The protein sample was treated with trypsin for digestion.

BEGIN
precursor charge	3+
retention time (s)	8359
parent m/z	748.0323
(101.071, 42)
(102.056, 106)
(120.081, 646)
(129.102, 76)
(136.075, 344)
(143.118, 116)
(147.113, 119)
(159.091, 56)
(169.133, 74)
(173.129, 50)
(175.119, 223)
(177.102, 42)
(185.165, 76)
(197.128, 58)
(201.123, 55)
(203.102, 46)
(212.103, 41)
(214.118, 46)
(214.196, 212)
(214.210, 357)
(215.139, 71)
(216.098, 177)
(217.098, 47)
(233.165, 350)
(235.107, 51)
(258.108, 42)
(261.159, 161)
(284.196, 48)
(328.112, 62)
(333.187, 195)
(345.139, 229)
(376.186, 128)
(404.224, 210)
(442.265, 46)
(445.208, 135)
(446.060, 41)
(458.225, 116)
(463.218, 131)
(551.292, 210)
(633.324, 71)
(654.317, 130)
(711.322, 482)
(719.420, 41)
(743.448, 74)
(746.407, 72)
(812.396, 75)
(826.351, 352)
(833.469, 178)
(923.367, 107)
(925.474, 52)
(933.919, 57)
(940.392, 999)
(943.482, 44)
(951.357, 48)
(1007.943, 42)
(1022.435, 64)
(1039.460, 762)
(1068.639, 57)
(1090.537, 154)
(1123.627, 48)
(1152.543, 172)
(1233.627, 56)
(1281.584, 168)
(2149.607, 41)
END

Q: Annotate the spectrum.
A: 175.119 = y1 +R | 333.187 = y3 +GT | 940.392 = y8 | 1039.460 = y9 +V | 1152.543 = y10 +I | 1281.584 = y11 +E | 261.159 = b2 +LF | 376.186 = b3 +D | 463.218 = b4 +S | 633.324 = b6 +IG | 746.407 = b7 +L | 1090.537 = b10 +SQE | 923.367 = y8-NH3 | 1022.435 = y9-NH3 | 445.208 = b4-H2O | 943.482 = b9-H2O | 233.165 = a2 | 173.129 = int SI-CO | 201.123 = int SI | 216.098 = int SQ | 258.108 = int QE | 284.196 = int IGL | 345.139 = int SQE | 458.225 = int LSQE | 101.071 = imm. Q | 102.056 = imm. E | 120.081 = imm. F

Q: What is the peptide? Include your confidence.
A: LFDSIGLSQEIVQDCFNGTR 99%

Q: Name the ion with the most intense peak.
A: That's y8 at m/z 940.392, in other words the last 8 residues (QDCFNGTR), charge 1+.

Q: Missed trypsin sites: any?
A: Zero.